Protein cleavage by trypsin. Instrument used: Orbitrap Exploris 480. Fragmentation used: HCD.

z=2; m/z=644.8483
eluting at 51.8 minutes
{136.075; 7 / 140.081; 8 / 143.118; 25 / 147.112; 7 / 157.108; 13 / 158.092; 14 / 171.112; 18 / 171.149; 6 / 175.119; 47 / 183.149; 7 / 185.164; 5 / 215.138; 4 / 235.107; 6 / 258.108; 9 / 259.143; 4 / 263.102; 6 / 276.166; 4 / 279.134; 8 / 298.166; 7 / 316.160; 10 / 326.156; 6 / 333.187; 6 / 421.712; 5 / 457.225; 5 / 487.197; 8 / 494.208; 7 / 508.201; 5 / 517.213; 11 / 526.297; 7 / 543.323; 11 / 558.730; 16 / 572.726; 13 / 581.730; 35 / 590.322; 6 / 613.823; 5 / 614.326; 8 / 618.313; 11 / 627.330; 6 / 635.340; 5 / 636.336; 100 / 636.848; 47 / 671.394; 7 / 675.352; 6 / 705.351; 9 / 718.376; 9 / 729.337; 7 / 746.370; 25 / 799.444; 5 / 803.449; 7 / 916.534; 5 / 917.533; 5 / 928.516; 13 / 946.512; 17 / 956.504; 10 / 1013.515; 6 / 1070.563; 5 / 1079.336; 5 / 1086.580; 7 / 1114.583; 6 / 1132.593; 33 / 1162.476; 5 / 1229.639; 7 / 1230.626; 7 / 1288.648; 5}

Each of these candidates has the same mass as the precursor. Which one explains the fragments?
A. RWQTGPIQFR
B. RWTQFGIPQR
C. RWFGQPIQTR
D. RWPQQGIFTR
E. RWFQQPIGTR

E

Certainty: very strong
Fragment annotation: y1 = 175.119, y2 = 276.166, y3 = 333.187, y5 = 543.323, y6 = 671.394, y7 = 799.444, y8 = 946.512, y9 = 1132.593, b4 = 618.313, b5 = 746.370, b7 = 956.504, b8 = 1013.515, b9 = 1114.583, y1-H2O = 157.108, y1-NH3 = 158.092, y2-NH3 = 259.143, y3-NH3 = 316.160, y5-NH3 = 526.297, y8-H2O = 928.516, b2-NH3 = 326.156, b5-NH3 = 729.337, a4 = 590.322, a5 = 718.376, a9 = 1086.580, p-NH3^2 = 636.336, internal-IG-CO = 143.118, internal-IG = 171.112